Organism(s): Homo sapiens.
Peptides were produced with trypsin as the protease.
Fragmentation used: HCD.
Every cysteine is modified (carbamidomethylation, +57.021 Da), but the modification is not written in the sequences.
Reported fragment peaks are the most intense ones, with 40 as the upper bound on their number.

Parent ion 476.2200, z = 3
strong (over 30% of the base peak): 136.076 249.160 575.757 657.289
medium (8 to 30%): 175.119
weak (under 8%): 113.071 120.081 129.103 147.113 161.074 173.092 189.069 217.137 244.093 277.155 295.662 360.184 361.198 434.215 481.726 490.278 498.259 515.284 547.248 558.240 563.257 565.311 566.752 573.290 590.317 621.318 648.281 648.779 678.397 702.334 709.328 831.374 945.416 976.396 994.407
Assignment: LYGMNEEGW[Oxidation]RR (prob. 98%)
Modifications: oxidation on W9; Formula: C61H91N19O19S; Mass error: -5.4 ppm; Source protein: Procathepsin L (CTSL, P07711); Neutral mass: 1425.638 Da
Marked peaks: 136.076 immonium Y | 161.074 int GM-CO | 175.119 y1 | 189.069 int GM | 244.093 int NE | 249.160 a2 | 277.155 b2 | 295.662 y4^2 | 360.184 y5^2 | 481.726 y7^2 | 515.284 y3-H2O | 547.248 y8^2 | 566.752 y9-H2O^2 | 573.290 y4-NH3 | 575.757 y9^2 | 590.317 y4 | 648.281 y10-H2O^2 | 648.779 y10-NH3^2 | 657.289 y10^2 | 702.334 y5-NH3 | 831.374 y6-NH3 | 945.416 y7-NH3